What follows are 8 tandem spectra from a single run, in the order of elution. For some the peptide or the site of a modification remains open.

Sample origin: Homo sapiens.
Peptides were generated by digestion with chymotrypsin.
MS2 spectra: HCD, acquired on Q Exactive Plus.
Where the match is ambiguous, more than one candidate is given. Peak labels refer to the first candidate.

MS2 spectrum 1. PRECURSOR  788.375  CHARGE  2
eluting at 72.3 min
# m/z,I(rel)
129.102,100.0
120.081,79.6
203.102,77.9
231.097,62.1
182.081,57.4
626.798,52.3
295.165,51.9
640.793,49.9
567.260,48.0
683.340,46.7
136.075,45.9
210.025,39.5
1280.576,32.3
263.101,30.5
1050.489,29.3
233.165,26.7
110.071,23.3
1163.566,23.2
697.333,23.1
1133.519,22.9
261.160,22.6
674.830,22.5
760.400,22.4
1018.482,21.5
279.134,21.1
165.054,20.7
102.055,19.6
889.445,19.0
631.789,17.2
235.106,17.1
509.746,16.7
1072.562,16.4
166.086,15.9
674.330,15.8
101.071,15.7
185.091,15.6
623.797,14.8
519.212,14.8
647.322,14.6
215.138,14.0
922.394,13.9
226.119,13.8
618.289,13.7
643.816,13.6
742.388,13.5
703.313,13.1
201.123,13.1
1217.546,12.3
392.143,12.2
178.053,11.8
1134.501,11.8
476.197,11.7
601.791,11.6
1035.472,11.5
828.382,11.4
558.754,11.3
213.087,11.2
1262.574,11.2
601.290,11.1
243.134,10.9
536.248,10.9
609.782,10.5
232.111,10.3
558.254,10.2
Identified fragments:
mz,ion
182.081,y1
295.165,y2
231.097,b2
647.322,b5
760.400,b6
889.445,b7
1018.482,b8
509.746,b8 2+
1133.519,b9
567.260,b9 2+
1280.576,b10
640.793,b10 2+
697.333,b11 2+
213.087,b2-H2O
742.388,b6-H2O
558.254,b9-H2O 2+
1262.574,b10-H2O
631.789,b10-H2O 2+
203.102,a2
215.138,int. LE-CO
233.165,int. FL-CO
235.106,int. DF-CO
243.134,int. LE
261.160,int. FL
263.101,int. DF
392.143,int. EDF
102.055,immonium E
120.081,immonium F
136.075,immonium Y
558.754,b9-H2O 2+ 13C
First choice: TEKC[Carbamidomethyl]KLEEDFLY with an M+1 precursor
Match confidence: 0.99
Precursor neutral mass: 1574.735 Da (M+1 peak) | Order not fixed by the main ion series: T1-E2, K3-K5

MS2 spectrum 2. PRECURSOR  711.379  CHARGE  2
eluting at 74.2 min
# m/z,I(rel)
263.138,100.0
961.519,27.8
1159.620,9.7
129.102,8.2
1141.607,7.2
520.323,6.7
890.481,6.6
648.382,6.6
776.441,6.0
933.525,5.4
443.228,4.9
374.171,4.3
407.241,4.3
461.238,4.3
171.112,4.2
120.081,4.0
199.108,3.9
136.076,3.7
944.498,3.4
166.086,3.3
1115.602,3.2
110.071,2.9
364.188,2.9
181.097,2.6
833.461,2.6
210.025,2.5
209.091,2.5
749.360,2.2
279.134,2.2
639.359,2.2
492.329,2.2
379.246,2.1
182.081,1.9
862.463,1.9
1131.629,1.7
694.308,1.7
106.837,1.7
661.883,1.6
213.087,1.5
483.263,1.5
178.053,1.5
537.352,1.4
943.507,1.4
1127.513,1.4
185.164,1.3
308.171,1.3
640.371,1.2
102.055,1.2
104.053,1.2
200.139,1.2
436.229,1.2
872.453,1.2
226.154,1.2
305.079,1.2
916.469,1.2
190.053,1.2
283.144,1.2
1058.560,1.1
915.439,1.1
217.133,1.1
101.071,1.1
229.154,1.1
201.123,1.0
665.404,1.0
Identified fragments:
mz,ion
166.086,y1
263.138,y2
364.188,y3
461.238,y4
407.241,b4
520.323,b5
648.382,b6
776.441,b7
833.461,b8
890.481,b9
961.519,b10
1159.620,b12
443.228,y4-H2O
943.507,b10-H2O
944.498,b10-NH3
1141.607,b12-H2O
185.164,a2
379.246,a4
492.329,a5
933.525,a10
1131.629,a12
171.112,int. LG
181.097,int. PT-H2O
199.108,int. PT
308.171,int. LGH
436.229,int. GHLQ
101.071,immonium Q
110.071,immonium H
120.081,immonium F
First choice: VLGHLQQGGAPTPF
Match confidence: 0.99
Precursor neutral mass: 1420.743 Da | Order not fixed by the main ion series: V1-H4

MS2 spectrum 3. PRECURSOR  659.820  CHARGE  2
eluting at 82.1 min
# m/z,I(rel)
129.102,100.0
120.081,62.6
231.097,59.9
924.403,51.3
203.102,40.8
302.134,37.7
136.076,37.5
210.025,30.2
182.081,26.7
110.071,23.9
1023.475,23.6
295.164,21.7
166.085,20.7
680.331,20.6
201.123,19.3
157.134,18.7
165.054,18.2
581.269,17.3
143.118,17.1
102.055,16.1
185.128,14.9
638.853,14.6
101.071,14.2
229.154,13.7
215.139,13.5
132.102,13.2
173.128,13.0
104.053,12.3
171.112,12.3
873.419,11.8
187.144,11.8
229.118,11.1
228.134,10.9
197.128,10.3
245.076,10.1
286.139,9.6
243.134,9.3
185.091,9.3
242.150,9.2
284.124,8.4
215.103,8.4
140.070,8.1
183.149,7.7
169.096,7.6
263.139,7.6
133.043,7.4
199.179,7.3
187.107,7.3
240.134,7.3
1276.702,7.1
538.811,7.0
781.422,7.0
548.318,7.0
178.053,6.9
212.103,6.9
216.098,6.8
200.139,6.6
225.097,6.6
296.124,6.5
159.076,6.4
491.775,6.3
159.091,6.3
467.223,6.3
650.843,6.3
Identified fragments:
mz,ion
182.081,y1
295.164,y2
225.097,b2
467.223,b4
581.269,b5
680.331,b6
924.403,b8
1023.475,b9
102.055,immonium E
110.071,immonium H
136.076,immonium Y
First choice: HSLENVEDVLY with an M+1 precursor
Match confidence: 0.99
Precursor neutral mass: 1317.625 Da (M+1 peak) | Order not fixed by the main ion series: H1-S2, L3-E4, E7-D8

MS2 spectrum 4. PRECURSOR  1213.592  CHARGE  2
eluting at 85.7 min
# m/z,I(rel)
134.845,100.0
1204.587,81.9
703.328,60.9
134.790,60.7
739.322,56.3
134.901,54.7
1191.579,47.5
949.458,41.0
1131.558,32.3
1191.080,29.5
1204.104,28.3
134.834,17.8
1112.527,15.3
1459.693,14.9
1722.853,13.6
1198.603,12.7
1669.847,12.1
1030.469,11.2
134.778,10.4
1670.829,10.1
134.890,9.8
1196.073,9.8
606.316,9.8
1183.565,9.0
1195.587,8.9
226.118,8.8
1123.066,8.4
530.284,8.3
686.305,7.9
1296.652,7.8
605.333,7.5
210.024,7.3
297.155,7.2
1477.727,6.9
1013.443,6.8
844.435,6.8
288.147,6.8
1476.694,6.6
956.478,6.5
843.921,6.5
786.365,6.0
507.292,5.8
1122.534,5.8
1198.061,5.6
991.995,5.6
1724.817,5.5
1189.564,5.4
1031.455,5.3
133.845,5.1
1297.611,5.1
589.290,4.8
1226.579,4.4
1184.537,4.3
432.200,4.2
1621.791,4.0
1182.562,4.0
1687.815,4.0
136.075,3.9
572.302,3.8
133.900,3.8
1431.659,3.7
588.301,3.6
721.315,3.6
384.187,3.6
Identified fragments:
mz,ion
739.322,y7
949.458,y9
1112.527,y10
1183.565,y11
1621.791,y15
1722.853,y16
288.147,b2
432.200,b4
588.301,b5
703.328,b6
1030.469,b9
956.478,b17 2+
721.315,y7-H2O
686.305,b6-NH3
786.365,b7-H2O
1013.443,b9-NH3
1459.693,b13-NH3
1204.587,p-NH3 2+
226.118,int. PQ
297.155,int. PQA
384.187,int. PQAS
507.292,int. PLPQA
136.075,immonium Y
First choice: RMGSRDTPELVAYPLPQASSSY with an M+1 precursor
Match confidence: 0.99
Precursor neutral mass: 2425.169 Da (M+1 peak) | Order not fixed by the main ion series: R1-M2, G3-S4, P8-E9, L10-V11, P14-L15, P16-Q17, A18-Y22

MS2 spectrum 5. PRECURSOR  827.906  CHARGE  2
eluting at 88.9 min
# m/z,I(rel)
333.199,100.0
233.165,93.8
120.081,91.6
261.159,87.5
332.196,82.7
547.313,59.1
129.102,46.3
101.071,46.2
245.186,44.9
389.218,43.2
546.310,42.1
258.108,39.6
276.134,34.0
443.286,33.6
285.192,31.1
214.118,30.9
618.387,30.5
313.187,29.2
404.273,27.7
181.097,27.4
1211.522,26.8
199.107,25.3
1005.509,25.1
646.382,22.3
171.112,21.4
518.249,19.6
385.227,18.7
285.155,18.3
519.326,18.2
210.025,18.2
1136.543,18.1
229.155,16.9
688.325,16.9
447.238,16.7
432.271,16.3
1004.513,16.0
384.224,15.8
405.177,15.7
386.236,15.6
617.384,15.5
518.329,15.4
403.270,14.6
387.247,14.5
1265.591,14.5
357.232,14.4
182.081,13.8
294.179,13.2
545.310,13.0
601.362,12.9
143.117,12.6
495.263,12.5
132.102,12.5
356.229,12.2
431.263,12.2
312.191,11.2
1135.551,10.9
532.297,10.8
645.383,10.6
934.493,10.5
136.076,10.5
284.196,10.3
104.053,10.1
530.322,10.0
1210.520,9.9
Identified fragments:
mz,ion
132.102,y1
245.186,y2
443.286,y4
530.322,y5
1004.513,y9
1135.551,y10
261.159,b2
389.218,b3
1210.520,b10
233.165,a2
294.179,int. PTL-H2O
312.191,int. PTL
405.177,int. FQE
101.071,immonium Q
104.053,immonium M
120.081,immonium F
1005.509,y9 13C
1211.522,b10 13C
First choice: IFQEMADKC[Carbamidomethyl]SPTLL with an M+2 precursor
Match confidence: 0.99
Precursor neutral mass: 1653.797 Da (M+2 peak) | Order not fixed by the main ion series: I1-F2, A6-C9, P11-T12

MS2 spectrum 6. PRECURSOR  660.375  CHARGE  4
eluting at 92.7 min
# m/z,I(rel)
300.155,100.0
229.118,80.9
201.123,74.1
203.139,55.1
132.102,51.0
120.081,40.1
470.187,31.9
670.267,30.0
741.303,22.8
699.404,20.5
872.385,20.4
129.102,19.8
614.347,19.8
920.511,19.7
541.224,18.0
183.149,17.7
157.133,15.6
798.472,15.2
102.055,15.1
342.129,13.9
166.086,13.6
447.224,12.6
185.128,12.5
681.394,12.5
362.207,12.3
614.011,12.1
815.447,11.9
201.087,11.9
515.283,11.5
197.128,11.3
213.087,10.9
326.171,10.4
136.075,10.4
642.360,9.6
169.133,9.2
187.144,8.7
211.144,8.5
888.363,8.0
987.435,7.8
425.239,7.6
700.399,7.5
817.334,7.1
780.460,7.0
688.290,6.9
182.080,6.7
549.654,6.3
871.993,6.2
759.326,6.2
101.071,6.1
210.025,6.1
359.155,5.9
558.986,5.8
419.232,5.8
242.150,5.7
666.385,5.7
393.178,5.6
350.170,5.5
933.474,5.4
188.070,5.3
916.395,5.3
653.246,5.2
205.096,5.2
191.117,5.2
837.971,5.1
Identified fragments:
mz,ion
166.086,y1
362.207,y3
933.474,y8
815.447,y14 2+
871.993,y15 2+
920.511,y16 2+
614.011,y16 3+
185.128,b2
699.404,b7
798.472,b8
681.394,b7-H2O
780.460,b8-H2O
157.133,a2
101.071,immonium Q
102.055,immonium E
120.081,immonium F
614.347,y16 3+ 13C
First choice: AIVKGETVPLDVLQIKGEKEQPVF with an M+1 precursor
Match confidence: 0.90
Precursor neutral mass: 2637.471 Da (M+1 peak) | Order not fixed by the main ion series: A1-I2, V3-T7, D11-K16, G17-Q21, P22-V23

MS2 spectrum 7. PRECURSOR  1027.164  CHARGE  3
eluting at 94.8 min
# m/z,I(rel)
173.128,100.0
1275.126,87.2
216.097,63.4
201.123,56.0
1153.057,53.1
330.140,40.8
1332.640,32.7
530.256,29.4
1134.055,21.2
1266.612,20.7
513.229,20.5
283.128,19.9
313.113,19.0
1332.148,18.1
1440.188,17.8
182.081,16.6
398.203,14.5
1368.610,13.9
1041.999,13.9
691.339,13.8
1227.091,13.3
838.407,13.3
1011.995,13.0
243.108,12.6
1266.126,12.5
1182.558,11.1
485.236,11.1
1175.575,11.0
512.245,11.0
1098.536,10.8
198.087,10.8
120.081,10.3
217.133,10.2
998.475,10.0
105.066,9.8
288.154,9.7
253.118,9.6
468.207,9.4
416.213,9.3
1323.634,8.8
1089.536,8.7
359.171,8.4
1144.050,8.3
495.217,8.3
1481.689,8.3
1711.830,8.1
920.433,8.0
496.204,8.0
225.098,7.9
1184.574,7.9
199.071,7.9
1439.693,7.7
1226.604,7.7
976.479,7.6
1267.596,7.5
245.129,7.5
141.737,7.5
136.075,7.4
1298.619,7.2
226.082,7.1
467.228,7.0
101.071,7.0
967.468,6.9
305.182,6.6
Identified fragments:
mz,ion
182.081,y1
283.128,y2
691.339,y6
838.407,y7
1368.610,y12
1481.689,y13
1153.057,y20 2+
1275.126,y22 2+
1332.148,y23 2+
1439.693,y25 2+
201.123,b2
288.154,b3
416.213,b4
530.256,b5
1144.050,y20-H2O 2+
1266.612,y22-NH3 2+
1323.634,y23-NH3 2+
398.203,b4-H2O
512.245,b5-H2O
513.229,b5-NH3
1440.188,b26-H2O 2+
173.128,a2
198.087,int. SQ-H2O
216.097,int. SQ
217.133,int. PF-CO
225.098,int. HS
243.108,int. QN
245.129,int. PF
330.140,int. SQN
359.171,int. NPF
101.071,immonium Q
120.081,immonium F
136.075,immonium Y
1332.640,y23 2+ 13C
First choice: SISQNPFPIENRDVLGETQDFHSLATY with an M+1 precursor
Match confidence: 0.99
Precursor neutral mass: 3078.470 Da (M+1 peak) | Order not fixed by the main ion series: S1-I2, P6-F7, P8-V14, G16-D20, H22-A25

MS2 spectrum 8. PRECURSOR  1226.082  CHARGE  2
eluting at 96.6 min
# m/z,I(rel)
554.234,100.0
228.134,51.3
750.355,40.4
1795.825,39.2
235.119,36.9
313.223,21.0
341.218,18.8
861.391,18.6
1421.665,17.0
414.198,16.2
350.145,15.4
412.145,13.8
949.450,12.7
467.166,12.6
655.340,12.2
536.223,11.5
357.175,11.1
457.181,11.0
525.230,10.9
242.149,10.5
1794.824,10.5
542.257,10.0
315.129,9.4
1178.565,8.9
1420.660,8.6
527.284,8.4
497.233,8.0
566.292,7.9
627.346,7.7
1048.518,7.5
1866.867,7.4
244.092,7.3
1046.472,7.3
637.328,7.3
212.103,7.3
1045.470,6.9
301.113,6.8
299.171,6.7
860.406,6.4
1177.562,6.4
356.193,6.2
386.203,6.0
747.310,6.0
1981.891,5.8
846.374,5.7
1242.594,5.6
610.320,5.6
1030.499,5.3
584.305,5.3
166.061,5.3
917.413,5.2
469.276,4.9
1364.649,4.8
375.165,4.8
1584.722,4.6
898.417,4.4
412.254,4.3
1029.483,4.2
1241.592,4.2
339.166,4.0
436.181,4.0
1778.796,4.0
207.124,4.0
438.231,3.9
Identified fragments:
mz,ion
457.181,y3
554.234,y4
750.355,y6
949.450,y8
1048.518,y9
1177.562,y10
1420.660,y12
228.134,b3
341.218,b4
469.276,b5
584.305,b6
655.340,b7
536.223,y4-H2O
860.406,y7-H2O
861.391,y7-NH3
566.292,b6-H2O
637.328,b7-H2O
313.223,a4
627.346,a7
207.124,int. PH-CO
235.119,int. PH
242.149,int. IQ
244.092,int. QD
299.171,int. VAQ
315.129,int. QDA
350.145,int. PHD
357.175,int. IQD
412.254,int. GLIQ
1178.565,y10 13C
1421.665,y12 13C
First choice: GGLIQDAPN[Deamidated]YGWEVAQPVPHDW with an M+1 precursor
Match confidence: 0.55
Alternative assignments: GGLIQDAPNYGWEVAQPVPHDW with an M+2 precursor, probability 0.35
Either deamidation, or the instrument picked a heavier isotope.
Precursor neutral mass: 2450.149 Da (M+1 peak)